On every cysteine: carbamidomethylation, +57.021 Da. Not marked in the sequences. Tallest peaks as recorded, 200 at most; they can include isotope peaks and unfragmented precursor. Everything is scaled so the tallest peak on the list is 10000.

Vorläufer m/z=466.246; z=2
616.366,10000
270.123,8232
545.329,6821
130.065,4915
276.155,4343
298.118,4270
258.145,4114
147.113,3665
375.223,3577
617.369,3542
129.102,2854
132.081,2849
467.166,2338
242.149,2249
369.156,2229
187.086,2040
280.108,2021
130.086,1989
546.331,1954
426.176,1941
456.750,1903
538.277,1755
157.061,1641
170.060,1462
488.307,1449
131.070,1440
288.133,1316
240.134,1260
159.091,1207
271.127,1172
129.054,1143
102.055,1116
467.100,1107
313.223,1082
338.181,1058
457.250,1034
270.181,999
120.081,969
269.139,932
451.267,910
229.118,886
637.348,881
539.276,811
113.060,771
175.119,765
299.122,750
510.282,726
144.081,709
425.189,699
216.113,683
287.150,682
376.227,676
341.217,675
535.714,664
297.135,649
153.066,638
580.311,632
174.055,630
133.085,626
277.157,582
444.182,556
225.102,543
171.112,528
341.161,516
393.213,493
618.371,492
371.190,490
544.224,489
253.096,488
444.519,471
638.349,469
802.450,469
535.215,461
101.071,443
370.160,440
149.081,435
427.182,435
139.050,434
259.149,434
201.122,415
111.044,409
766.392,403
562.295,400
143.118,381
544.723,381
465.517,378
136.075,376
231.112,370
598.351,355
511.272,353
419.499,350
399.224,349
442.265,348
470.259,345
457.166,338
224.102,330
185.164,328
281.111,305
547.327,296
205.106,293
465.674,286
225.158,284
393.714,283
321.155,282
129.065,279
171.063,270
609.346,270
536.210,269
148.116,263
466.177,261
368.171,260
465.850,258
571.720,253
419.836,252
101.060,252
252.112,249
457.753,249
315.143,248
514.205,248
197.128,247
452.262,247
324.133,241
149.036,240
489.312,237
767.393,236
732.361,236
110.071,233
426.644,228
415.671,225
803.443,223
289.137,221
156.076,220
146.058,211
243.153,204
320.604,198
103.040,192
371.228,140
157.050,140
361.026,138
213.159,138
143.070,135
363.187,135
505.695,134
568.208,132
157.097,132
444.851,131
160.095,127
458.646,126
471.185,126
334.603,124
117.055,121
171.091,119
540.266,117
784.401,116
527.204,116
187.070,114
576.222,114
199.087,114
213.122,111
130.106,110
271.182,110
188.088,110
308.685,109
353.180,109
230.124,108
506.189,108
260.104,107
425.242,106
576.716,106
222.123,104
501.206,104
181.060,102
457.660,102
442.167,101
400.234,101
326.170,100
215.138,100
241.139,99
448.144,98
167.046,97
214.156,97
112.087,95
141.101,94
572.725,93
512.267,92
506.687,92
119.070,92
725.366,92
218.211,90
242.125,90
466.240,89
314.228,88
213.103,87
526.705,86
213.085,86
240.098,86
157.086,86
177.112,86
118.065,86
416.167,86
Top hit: QWAGLVEK selected as M+1 (90%)
Mods: none
Formula: C43H67N11O12
Share of listed intensity explained: 54%
Cleavages seen: 7 of 7
Protein's organism: Homo sapiens
Order taken from the database: none
Peak annotations: 616.366 -> y6, 545.329 -> y5, 276.155 -> y2, 298.118 -> b2-17, 258.145 -> y2-18, 147.113 -> y1, 375.223 -> y3, 617.369 -> y6 M+1, 129.102 -> y1-18, 242.149 -> internal AGL, 369.156 -> b3-17, 130.086 -> y1-17, 546.331 -> y5 M+1, 426.176 -> b4-17, 456.750 -> precursor-18(2+), 538.277 -> b5-18, 488.307 -> y4, 159.091 -> imm(W), 102.055 -> imm(E), 457.250 -> precursor-18(2+) M+1, 270.181 -> internal GLV, 229.118 -> internal VE, 637.348 -> b6-18, 539.276 -> b5-18 M+1, 299.122 -> b2-17 M+1, 425.189 -> b4-18, 287.150 -> a2, 376.227 -> y3 M+1, 341.217 -> internal AGLV, 297.135 -> b2-18, 277.157 -> y2 M+1, 171.112 -> internal GL, 393.213 -> y7-17(2+), 618.371 -> y6 M+2, 638.349 -> b6-18 M+1, 802.450 -> y7, 101.071 -> a1, 370.160 -> b3-17 M+1, 427.182 -> b4-17 M+1, 259.149 -> y2-18 M+1, 201.122 -> internal VE-28, 766.392 -> b7-18, 143.118 -> internal GL-28, 598.351 -> y6-18, 399.224 -> internal GLVE, 185.164 -> internal LV-28, 393.714 -> y7-17(2+) M+1, 129.065 -> internal AG, 148.116 -> y1 M+1, 368.171 -> b3-18, 457.753 -> precursor-18(2+) M+2, 315.143 -> b2, 489.312 -> y4 M+1, 767.393 -> b7-18 M+1, 243.153 -> internal AGL M+1, 213.159 -> internal LV, 160.095 -> imm(W) M+1, 784.401 -> b7, 130.106 -> y1-18 M+1, 271.182 -> internal GLV M+1, 308.685 -> y6(2+), 230.124 -> internal VE M+1

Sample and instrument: The sample derives from Homo sapiens. The sample: material: high density lipoprotein (HDL) particles; clinical group: healthy control; fraction: SCX salt step 20 mM; method: 2D SCX/RP LC-MS/MS, Q Exactive. Digested with trypsin. MS2 fragmentation method: HCD.